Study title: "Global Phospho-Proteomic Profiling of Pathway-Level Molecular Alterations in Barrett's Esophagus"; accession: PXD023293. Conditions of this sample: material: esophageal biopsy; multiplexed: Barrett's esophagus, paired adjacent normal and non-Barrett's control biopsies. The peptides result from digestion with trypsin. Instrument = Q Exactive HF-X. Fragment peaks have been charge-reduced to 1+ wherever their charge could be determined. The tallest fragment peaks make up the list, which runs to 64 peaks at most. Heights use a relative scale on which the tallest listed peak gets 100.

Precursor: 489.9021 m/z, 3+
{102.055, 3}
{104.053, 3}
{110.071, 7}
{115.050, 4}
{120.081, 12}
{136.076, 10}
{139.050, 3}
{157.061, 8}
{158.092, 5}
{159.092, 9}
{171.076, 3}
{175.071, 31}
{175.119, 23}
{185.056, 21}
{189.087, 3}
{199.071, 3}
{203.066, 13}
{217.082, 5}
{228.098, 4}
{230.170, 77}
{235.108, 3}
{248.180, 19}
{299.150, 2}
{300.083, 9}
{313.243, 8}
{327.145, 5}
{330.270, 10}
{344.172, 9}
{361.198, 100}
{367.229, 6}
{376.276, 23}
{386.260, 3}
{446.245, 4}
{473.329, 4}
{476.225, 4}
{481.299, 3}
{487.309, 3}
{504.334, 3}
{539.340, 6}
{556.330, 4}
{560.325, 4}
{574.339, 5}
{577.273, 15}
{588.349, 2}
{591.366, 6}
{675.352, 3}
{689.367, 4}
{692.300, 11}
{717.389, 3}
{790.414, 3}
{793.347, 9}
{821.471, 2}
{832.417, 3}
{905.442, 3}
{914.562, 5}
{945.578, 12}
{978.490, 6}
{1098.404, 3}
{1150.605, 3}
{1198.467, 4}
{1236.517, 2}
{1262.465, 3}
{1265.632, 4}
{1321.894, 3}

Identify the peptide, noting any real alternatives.
DSDK[TMT6plex]TDTDWR
Estimated confidence: confident

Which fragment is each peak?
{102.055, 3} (n/a)
{104.053, 3} (n/a)
{110.071, 7} (n/a)
{115.050, 4} (n/a)
{120.081, 12} (n/a)
{136.076, 10} (n/a)
{139.050, 3} (n/a)
{157.061, 8} (n/a)
{158.092, 5} (y(1)-NH3)
{159.092, 9} (Imm-W)
{171.076, 3} (n/a)
{175.071, 31} (a(2))
{175.119, 23} (y(1))
{185.056, 21} (b(2)-H2O)
{189.087, 3} (int(TD-CO))
{199.071, 3} (int(TD-H2O))
{203.066, 13} (b(2))
{217.082, 5} (int(TD))
{228.098, 4} (n/a)
{230.170, 77} (tag ion)
{235.108, 3} (n/a)
{248.180, 19} (n/a)
{299.150, 2} (n/a)
{300.083, 9} (b(3)-H2O)
{313.243, 8} (n/a)
{327.145, 5} (n/a)
{330.270, 10} (n/a)
{344.172, 9} (y(2)-NH3)
{361.198, 100} (y(2))
{367.229, 6} (n/a)
{376.276, 23} (n/a)
{386.260, 3} (n/a)
{446.245, 4} (n/a)
{473.329, 4} (n/a)
{476.225, 4} (y(3))
{481.299, 3} (n/a)
{487.309, 3} (n/a)
{504.334, 3} (n/a)
{539.340, 6} (n/a)
{556.330, 4} (int(DK[TMT6plex]T-H2O))
{560.325, 4} (int(SDK[TMT6plex]))
{574.339, 5} (int(DK[TMT6plex]T))
{577.273, 15} (y(4))
{588.349, 2} (n/a)
{591.366, 6} (n/a)
{675.352, 3} (b(4))
{689.367, 4} (int(DK[TMT6plex]TD))
{692.300, 11} (y(5))
{717.389, 3} (n/a)
{790.414, 3} (n/a)
{793.347, 9} (y(6))
{821.471, 2} (n/a)
{832.417, 3} (n/a)
{905.442, 3} (n/a)
{914.562, 5} (n/a)
{945.578, 12} (n/a)
{978.490, 6} (n/a)
{1098.404, 3} (n/a)
{1150.605, 3} (y(7))
{1198.467, 4} (n/a)
{1236.517, 2} (n/a)
{1262.465, 3} (n/a)
{1265.632, 4} (y(8))
{1321.894, 3} (n/a)

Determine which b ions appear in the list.
b2 and b4.

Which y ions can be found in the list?
y1, y2, y3, y4, y5, y6, y7 and y8.